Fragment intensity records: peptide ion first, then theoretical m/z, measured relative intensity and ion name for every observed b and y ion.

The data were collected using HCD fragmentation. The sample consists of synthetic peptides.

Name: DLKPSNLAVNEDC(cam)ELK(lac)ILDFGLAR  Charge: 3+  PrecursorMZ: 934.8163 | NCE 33
175.119 / 100 y1; 229.118 / 28 b2; 246.156 / 15 y2; 271.153 / 8 b5^2+; 357.213 / 13 b3; 416.262 / 14 y4
563.330 / 62 y5; 655.341 / 9 b6; 678.357 / 32 y6; 768.425 / 11 b7; 791.441 / 60 y7; 839.462 / 12 b8
904.525 / 71 y8; 938.531 / 14 b9; 1104.641 / 49 y9

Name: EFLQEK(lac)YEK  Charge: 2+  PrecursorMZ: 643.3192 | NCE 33
147.113 / 34 y1; 276.155 / 25 y2; 277.118 / 57 b2; 390.202 / 3 b3; 439.219 / 52 y3; 448.722 / 6 y6^2+
505.264 / 8 y7^2+; 639.335 / 63 y4; 768.377 / 100 y5; 896.436 / 99 y6; 1009.520 / 94 y7; 1156.589 / 4 y8

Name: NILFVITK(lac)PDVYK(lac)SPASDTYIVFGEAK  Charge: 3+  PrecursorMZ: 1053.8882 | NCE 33
147.113 / 12 y1; 218.150 / 21 y2; 228.134 / 64 b2; 341.218 / 81 b3; 347.193 / 3 y3; 404.214 / 26 y4
488.287 / 42 b4; 551.282 / 54 y5; 587.355 / 34 b5; 650.351 / 51 y6; 699.351 / 22 y13^2+; 700.439 / 12 b6
763.435 / 21 y7; 801.487 / 6 b7; 926.498 / 16 y8; 1001.603 / 13 b8; 1027.546 / 26 y9; 1142.573 / 14 y10
1229.605 / 43 y11; 1230.613 / 20 y21^2+; 1300.642 / 20 y12; 1397.695 / 100 y13; 1484.727 / 67 y14; 1675.931 / 3 b13
1684.843 / 13 y15; 1847.906 / 7 y16

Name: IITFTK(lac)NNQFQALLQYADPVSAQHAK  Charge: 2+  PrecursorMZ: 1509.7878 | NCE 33
227.175 / 11 b2; 328.223 / 5 b3; 355.209 / 23 y3; 483.267 / 12 y4; 554.305 / 12 y5; 641.337 / 23 y6
837.458 / 100 y8; 890.498 / 5 b7; 952.485 / 15 y9; 1023.522 / 11 y10; 1132.600 / 6 b9; 1186.585 / 18 y11
1314.644 / 7 y12; 1427.728 / 14 y13; 1540.812 / 5 y14; 1611.849 / 6 y15

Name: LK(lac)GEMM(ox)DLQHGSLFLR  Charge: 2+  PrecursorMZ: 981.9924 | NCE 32
175.119 / 83 y1; 288.203 / 17 y2; 314.207 / 79 b2; 371.229 / 26 b3; 435.271 / 23 y3; 500.271 / 40 b4
548.355 / 14 y4; 631.312 / 2 b5; 635.388 / 21 y5; 636.292 / 4 b10^2+; 666.840 / 4 y11^2+; 692.409 / 100 y6
708.318 / 3 b12^2+; 732.360 / 23 y12^2+; 778.347 / 1 b6; 796.882 / 2 y13^2+; 829.468 / 77 y7; 893.374 / 10 b7
925.450 / 30 y15^2+; 957.526 / 39 y8; 1006.458 / 3 b8; 1070.611 / 29 y9; 1185.637 / 17 y10; 1271.576 / 5 b10
1332.673 / 8 y11; 1415.629 / 1 b12; 1463.713 / 16 y12; 1528.713 / 3 b13; 1649.777 / 23 y14; 1675.782 / 2 b14
1788.866 / 5 b15

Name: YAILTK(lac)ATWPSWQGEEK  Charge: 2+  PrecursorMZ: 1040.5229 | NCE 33
147.113 / 15 y1; 235.108 / 36 b2; 276.155 / 10 y2; 348.192 / 19 b3; 462.219 / 16 y4; 960.442 / 100 y8
1146.521 / 26 y9; 1247.569 / 23 y10; 1318.606 / 19 y11

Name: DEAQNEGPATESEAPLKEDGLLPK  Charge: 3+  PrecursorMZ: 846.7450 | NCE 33
147.113 / 15 y1; 244.166 / 100 y2; 245.077 / 88 b2; 316.114 / 27 b3; 357.250 / 12 y3; 444.173 / 6 b4
527.355 / 14 y5; 555.332 / 5 y10^2+; 558.215 / 4 b5; 590.850 / 7 y11^2+; 642.382 / 4 y6; 687.258 / 7 b6
698.888 / 7 y13^2+; 763.409 / 5 y14^2+; 771.425 / 10 y7; 813.933 / 11 y15^2+; 897.978 / 18 y17^2+; 899.520 / 8 y8
926.489 / 48 y18^2+; 991.010 / 9 y19^2+; 1048.031 / 12 y20^2+; 1109.656 / 34 y10; 1180.694 / 12 y11; 1309.736 / 8 y12
1396.768 / 11 y13; 1525.811 / 8 y14; 1626.859 / 4 y15

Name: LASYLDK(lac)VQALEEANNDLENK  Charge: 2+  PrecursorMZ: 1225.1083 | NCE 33
147.113 / 28 y1; 185.128 / 38 b2; 261.156 / 54 y2; 272.160 / 26 b3; 390.198 / 36 y3; 435.224 / 47 b4
503.282 / 69 y4; 618.309 / 43 y5; 663.335 / 32 b6; 732.352 / 64 y6; 846.395 / 64 y7; 863.451 / 26 b7
917.432 / 82 y8; 1046.475 / 72 y9; 1175.517 / 81 y10; 1288.602 / 84 y11; 1359.639 / 86 y12; 1487.697 / 100 y13
1586.766 / 67 y14; 1901.909 / 19 y16

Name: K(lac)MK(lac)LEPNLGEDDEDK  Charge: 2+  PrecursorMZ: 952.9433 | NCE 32
147.113 / 17 y1; 262.140 / 2 y2; 332.164 / 46 b2; 391.182 / 8 y3; 506.209 / 4 y4; 532.280 / 100 b3
621.236 / 16 y5; 630.765 / 1 y11^2+; 645.364 / 14 b4; 750.279 / 2 y6; 774.407 / 10 b5; 787.365 / 3 y13^2+
807.300 / 24 y7; 920.384 / 4 y8; 985.502 / 1 b7; 1034.427 / 5 y9; 1098.586 / 1 b8; 1131.480 / 54 y10
1260.523 / 27 y11; 1373.607 / 10 y12; 1514.704 / 2 b12; 1573.723 / 11 y13; 1643.747 / 2 b13

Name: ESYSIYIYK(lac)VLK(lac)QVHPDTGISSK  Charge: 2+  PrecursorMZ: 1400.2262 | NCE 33
147.113 / 17 y1; 321.177 / 24 y3; 380.145 / 9 b3; 592.330 / 28 y6; 707.357 / 15 y7; 804.410 / 100 y8
941.469 / 47 y9; 972.525 / 10 y16^2+; 1040.537 / 18 y10; 1168.596 / 23 y11; 1368.712 / 22 y12; 1481.796 / 28 y13
1580.864 / 25 y14; 1944.044 / 28 y16

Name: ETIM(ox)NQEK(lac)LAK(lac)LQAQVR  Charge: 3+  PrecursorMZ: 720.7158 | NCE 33
175.119 / 31 y1; 231.098 / 4 b2; 274.187 / 8 y2; 344.182 / 2 b3; 357.716 / 1 y6^2+; 402.246 / 21 y3
457.775 / 5 y7^2+; 473.283 / 42 y4; 491.217 / 4 b4; 531.742 / 5 b8^2+; 549.835 / 1 y9^2+; 601.342 / 86 y5
605.260 / 4 b5; 714.414 / 100 y11^2+; 714.426 / 100 y6; 733.319 / 8 b6; 844.432 / 1 b13^2+; 862.361 / 13 b7
914.542 / 64 y7; 985.579 / 70 y8; 1062.477 / 9 b8; 1098.663 / 27 y9; 1175.561 / 4 b9; 1246.598 / 8 b10
1298.779 / 4 y10

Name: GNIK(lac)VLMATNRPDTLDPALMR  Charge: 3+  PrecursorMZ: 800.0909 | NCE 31
172.072 / 16 b2; 285.156 / 24 b3; 306.159 / 7 y2; 419.243 / 4 y3; 485.272 / 17 b4; 516.263 / 4 y9^2+
584.340 / 19 b5; 587.333 / 100 y5; 642.840 / 6 y11^2+; 750.385 / 15 y13^2+; 785.904 / 22 y14^2+; 828.465 / 2 b7
851.424 / 20 y15^2+; 907.966 / 64 y16^2+; 957.500 / 20 y17^2+; 1057.558 / 18 y18^2+; 1128.572 / 7 y10